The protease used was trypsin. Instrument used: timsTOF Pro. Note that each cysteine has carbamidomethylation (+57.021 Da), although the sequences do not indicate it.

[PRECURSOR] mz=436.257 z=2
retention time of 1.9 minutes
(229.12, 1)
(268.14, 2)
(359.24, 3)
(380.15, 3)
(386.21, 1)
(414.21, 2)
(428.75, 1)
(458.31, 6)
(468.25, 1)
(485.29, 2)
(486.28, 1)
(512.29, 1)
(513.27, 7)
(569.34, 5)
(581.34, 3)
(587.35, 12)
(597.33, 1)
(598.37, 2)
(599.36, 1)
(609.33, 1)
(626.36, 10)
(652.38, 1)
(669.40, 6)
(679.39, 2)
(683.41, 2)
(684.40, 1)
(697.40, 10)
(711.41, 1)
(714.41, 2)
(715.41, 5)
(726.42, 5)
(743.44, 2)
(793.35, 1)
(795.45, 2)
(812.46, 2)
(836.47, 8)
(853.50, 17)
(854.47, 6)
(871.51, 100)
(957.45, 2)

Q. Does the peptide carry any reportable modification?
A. No modification to report.

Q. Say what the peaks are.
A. 359.24 (y3), 458.31 (y4), 587.35 (y5), 743.44 (y6), 414.21 (b3), 513.27 (b4), 626.36 (b5), 697.40 (b6), 569.34 (y5-H2O), 726.42 (y6-NH3), 268.14 (b2-NH3), 609.33 (b5-NH3), 679.39 (b6-H2O), 386.21 (a3), 598.37 (a5), 669.40 (a6), 871.51 (precursor)

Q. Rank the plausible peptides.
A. {"QREVLAR": 0.99}

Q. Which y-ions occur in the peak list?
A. y3, y4, y5 and y6.

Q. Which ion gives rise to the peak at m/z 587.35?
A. Peak m/z 587.35 -> y5: the last 5 residues (EVLAR), charge 1+.